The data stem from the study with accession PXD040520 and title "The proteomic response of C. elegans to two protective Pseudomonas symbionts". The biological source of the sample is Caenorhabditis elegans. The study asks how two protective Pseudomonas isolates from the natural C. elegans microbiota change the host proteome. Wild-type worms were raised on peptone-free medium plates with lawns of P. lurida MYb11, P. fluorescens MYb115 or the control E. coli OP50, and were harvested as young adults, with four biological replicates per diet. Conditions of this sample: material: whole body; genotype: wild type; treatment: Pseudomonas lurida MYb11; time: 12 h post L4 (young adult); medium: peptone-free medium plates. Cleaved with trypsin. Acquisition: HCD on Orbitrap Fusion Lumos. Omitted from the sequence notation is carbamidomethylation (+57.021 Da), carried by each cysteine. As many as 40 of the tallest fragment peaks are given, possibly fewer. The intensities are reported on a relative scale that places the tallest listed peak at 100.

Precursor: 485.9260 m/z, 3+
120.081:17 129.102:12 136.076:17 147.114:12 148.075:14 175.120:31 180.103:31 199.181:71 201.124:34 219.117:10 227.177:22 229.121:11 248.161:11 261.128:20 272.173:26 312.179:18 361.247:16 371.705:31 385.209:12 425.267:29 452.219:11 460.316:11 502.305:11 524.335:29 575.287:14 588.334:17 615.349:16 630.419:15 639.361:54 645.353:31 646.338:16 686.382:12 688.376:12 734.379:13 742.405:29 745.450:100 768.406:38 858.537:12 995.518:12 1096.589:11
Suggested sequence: IM[+15.9949]VTNIEDVIHR
Estimated probability: 99%
Next best: n/a
Mods: oxidation on M2
Molecular formula: C62H106N18O20S
Calculated monoisotopic mass: 1454.7551 Da
Error: +0.7 ppm
Share of listed intensity explained: 29%
Species: Caenorhabditis elegans
Measured neutral mass: 1454.756 Da
Stretches of unproven order: I1-M2
Peaks accounted for:
y5 639.36
y6 768.41
y1 175.12
y3 425.27
y4 524.34
b2 261.13
y2 312.18
b5 575.29
y8 995.52
b6 688.38
y9 1096.59